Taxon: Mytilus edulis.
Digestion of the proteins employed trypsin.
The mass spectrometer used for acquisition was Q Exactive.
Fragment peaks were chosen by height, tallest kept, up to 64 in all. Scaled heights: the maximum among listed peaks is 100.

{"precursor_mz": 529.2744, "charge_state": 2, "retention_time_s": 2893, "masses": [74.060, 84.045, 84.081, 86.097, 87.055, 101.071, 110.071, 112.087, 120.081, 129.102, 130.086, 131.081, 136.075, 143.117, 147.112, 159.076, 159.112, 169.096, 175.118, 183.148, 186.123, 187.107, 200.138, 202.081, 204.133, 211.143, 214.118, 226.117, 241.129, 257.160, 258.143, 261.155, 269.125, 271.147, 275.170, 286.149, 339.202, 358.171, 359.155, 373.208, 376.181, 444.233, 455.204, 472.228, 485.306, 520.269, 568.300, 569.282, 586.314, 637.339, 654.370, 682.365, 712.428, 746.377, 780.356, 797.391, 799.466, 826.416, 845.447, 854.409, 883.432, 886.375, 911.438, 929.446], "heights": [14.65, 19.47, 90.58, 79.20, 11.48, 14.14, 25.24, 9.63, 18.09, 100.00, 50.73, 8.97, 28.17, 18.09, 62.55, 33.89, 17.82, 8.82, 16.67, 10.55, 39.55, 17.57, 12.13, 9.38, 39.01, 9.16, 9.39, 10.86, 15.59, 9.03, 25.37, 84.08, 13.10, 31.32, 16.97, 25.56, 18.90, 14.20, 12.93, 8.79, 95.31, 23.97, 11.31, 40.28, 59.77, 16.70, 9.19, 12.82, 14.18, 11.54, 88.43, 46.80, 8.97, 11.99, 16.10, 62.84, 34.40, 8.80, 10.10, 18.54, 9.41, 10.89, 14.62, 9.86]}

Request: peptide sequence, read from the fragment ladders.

Precursor m/z 529.2744, charge 2+, neutral mass 1056.534 Da.

From a start of water plus a proton (19.018), the y ions read from the C-terminal end:
y1 147.112: +128.094 = K
y2 204.133: +57.021 = G
y3 261.155: +57.022 = G
y4 376.181: +115.026 = a gap consistent with D
y6 586.314: +210.133 = a gap consistent with L/I + P
Beyond the last y ion, up to the whole peptide (MH+): 471.23 = residues not identified by this step

b ladder, read from the N-terminal end, beginning with a proton (1.007):
b2 286.149: +285.142 = a gap consistent with E + R, or V + W
b3 472.228: +186.079 = W
b4 569.282: +97.054 = P
b5 682.365: +113.083 = L/I
b6 797.391: +115.026 = a gap consistent with D
b7 854.409: +57.018 = G
b8 911.438: +57.029 = G
How far from the last b ion to MH+ minus water? 128.09 = K

These singly charged ions give only part of the sequence: [gap 285.142]WPL[gap 115.026]GGK. I and L are not distinguished.

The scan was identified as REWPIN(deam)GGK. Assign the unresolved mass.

285.142: RE, 285.144 by calculation
115.026: N(deam), 115.027 by calculation
Whole peptide: calculated 1056.535 Da, measured 1056.534.

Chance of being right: 99%
Matched peaks: 147.112 is y1 +K | 204.133 is y2 +G | 261.155 is y3 +G | 376.181 is y4 +N(deam) | 586.314 is y6 +PI | 286.149 is b2 +RE | 472.228 is b3 +W | 569.282 is b4 +P | 682.365 is b5 +I | 797.391 is b6 +N(deam) | 854.409 is b7 +G | 911.438 is b8 +G | 129.102 is y1-H2O | 130.086 is y1-NH3 | 186.123 is y2-H2O | 187.107 is y2-NH3 | 358.171 is y4-H2O | 359.155 is y4-NH3 | 883.432 is y8-H2O | 269.125 is b2-NH3 | 455.204 is b3-NH3 | 444.233 is a3 | 654.370 is a5 | 826.416 is a7 | 520.269 is precursor-H2O^2 | 183.148 is internal PI-CO | 211.143 is internal PI | 84.045 is Imm-E-H2O | 84.081 is Imm-K-NH3 | 86.097 is Imm-L/I | 112.087 is Imm-R-NH3